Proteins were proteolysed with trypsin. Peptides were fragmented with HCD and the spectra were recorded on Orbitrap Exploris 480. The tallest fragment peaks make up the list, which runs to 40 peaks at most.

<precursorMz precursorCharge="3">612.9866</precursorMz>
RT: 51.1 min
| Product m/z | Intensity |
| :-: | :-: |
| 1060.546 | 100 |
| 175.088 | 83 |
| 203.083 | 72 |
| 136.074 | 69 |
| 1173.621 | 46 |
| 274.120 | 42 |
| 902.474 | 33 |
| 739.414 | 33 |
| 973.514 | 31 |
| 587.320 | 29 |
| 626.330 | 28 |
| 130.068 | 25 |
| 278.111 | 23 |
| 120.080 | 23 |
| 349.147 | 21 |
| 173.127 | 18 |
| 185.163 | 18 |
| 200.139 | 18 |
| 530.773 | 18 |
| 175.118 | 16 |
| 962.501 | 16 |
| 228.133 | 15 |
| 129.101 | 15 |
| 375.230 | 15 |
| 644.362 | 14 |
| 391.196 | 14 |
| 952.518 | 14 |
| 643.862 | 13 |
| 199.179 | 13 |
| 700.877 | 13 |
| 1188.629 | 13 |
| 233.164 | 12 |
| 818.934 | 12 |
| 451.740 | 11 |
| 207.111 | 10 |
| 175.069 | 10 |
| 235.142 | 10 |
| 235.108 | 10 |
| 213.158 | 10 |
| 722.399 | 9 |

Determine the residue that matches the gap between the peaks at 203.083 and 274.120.
Peak-to-peak difference 71.037; matches alanine (A), residue mass 71.037.

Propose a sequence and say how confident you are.
MAAYNLLSAYINHSIR, near certain

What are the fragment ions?
175.118 y1, 375.230 y3, 626.330 y5, 739.414 y6, 902.474 y7, 451.740 y7^2+, 973.514 y8, 1060.546 y9, 530.773 y9^2+, 1173.621 y10, 587.320 y10^2+, 643.862 y11^2+, 700.877 y12^2+, 203.083 b2, 274.120 b3, 722.399 y6-17, 175.088 a2, 200.139 int NL-28, 207.111 int AY-28, 228.133 int NL, 235.108 int AY, 278.111 int YN, 349.147 int AYN, 391.196 int YNL, 136.074 imm(Y), 644.362 y11^2+ 13C

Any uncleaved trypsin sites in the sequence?
Missed cleavages: none.

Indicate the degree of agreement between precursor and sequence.
The calculated m/z equals 612.9857; accordingly, the error equals +1.5 ppm.